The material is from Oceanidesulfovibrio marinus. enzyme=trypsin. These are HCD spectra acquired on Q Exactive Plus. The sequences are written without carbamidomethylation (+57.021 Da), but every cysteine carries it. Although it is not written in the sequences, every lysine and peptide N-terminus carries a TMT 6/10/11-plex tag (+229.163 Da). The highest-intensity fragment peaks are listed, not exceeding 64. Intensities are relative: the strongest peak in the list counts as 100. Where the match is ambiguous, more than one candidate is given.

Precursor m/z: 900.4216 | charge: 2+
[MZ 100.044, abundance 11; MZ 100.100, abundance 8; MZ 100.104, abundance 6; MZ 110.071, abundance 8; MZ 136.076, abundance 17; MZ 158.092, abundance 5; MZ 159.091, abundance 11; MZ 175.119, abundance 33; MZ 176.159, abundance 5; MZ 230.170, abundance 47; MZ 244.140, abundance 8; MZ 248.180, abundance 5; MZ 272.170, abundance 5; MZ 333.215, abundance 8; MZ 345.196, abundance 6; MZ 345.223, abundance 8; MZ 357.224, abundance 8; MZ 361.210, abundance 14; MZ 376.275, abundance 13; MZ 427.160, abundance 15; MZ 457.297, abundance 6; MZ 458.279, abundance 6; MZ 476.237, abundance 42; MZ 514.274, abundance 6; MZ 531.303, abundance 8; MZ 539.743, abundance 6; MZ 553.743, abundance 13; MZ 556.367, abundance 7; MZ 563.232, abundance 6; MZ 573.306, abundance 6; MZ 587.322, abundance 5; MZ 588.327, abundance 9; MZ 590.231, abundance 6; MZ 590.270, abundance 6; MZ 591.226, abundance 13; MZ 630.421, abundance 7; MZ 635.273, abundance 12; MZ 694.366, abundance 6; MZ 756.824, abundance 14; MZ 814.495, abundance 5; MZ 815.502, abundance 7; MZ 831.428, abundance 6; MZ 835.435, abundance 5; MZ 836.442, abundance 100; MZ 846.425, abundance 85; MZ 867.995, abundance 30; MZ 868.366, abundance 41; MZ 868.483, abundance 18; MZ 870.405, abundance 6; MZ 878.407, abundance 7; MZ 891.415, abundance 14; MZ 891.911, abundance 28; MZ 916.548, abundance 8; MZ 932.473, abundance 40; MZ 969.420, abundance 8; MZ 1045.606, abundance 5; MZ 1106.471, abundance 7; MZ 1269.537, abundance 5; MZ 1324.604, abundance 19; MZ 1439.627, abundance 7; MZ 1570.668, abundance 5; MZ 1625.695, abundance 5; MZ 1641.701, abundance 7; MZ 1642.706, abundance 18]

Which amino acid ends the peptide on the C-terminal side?
Arginine (R)

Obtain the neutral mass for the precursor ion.
Take the m/z, subtract 1.00728, multiply what remains by 2, and you get 1798.829 Da.

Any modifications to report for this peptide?
No, none to report.

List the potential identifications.
- MDNYDTHYWGLR: confident, 99%

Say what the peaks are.
y1 175.119; y3 345.223; y4 531.303; y5 694.366; y6 831.428; y7 932.473; y10 1324.604; y11 1439.627; b1 361.210; b2 476.237; b5 868.366; b6 969.420; b7 1106.471; b7++ 553.743; b8 1269.537; b8++ 635.273; b10++ 756.824; y1-NH3 158.092; y4-NH3 514.274; a1 333.215; parent-H2O++ 891.415; parent-NH3++ 891.911; imm. H 110.071; imm. Y 136.076; imm. W 159.091; cleaved tag 230.170

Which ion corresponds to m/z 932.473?
m/z 932.473 represents y7, namely the last 7 residues (THYWGLR), charge 1+.

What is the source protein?
Lactate utilization protein (E8L03_04905, A0ABX6NFD5), residues 1 to 12; the same sequence is also encoded elsewhere (other genes: 1).

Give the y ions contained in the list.
y1, y3, y4, y5, y6, y7, y10 and y11.

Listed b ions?
b1, b2, b5, b6, b7, b8 and b10.